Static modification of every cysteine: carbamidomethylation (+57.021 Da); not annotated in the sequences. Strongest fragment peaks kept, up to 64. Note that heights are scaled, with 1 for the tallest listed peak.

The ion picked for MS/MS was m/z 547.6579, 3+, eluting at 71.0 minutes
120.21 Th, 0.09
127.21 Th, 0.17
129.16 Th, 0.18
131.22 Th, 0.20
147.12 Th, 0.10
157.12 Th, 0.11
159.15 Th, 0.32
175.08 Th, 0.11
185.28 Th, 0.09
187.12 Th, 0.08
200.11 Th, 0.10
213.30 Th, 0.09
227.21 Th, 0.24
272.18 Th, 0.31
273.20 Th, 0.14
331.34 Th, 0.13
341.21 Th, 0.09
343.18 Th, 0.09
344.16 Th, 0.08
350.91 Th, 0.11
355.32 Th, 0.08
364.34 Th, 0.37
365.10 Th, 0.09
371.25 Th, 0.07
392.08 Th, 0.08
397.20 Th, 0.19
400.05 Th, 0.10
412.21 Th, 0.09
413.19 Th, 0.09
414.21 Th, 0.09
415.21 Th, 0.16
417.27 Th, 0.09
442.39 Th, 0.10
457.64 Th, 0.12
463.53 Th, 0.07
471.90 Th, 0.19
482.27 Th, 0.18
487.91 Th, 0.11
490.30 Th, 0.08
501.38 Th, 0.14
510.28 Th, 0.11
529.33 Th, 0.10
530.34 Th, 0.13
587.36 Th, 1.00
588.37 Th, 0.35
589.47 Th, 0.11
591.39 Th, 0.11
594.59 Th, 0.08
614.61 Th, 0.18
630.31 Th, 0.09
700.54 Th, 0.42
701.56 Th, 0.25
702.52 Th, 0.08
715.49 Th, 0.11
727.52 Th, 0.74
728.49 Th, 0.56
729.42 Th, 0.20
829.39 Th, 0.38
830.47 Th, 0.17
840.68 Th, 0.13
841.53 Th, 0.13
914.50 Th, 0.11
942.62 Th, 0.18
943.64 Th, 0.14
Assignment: no peptide assigned

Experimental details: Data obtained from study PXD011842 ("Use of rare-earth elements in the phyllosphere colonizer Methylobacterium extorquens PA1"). The material is from Methylorubrum extorquens PA1. The sample: strain: PA1; material: bacterial cells. The peptides come from proteins digested with trypsin. Fragmentation was carried out by HCD, with Orbitrap Fusion as the instrument. MS2 resolution: low (0.5 m/z tolerance).